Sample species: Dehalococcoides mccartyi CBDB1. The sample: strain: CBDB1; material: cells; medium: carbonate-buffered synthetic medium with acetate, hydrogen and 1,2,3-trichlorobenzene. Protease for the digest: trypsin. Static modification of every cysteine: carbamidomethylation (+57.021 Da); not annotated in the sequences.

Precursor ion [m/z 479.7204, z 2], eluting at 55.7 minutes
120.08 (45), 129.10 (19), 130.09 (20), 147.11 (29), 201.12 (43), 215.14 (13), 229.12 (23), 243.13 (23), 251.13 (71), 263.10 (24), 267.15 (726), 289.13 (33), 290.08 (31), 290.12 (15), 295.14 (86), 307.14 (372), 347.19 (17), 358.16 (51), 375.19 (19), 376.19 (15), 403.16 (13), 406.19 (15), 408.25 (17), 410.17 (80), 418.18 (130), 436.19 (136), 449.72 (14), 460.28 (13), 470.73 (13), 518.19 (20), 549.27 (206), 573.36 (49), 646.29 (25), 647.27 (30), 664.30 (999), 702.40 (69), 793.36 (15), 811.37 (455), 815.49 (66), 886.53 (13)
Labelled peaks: 147.11 = y1; 307.14 = y2; 436.19 = y3; 549.27 = y4; 664.30 = y5; 811.37 = y6; 406.19 = y6(2+); 295.14 = b2; 410.17 = b3; 129.10 = y1-H2O; 130.09 = y1-NH3; 289.13 = y2-H2O; 290.12 = y2-NH3; 418.18 = y3-H2O; 646.29 = y5-H2O; 647.27 = y5-NH3; 793.36 = y6-H2O; 267.15 = a2; 201.12 = DI-CO internal; 215.14 = IE-CO internal; 229.12 = DI internal; 243.13 = IE internal; 263.10 = FD internal; 290.08 = EC internal; 358.16 = DIE internal; 376.19 = FDI internal; 403.16 = IEC internal; 518.19 = DIEC internal; 120.08 = F immonium
Peptide call: FFDIECK (0.99)
Mods: only the fixed ones
Monoisotopic mass: 957.4266 Da
Order not shown by the fragments: none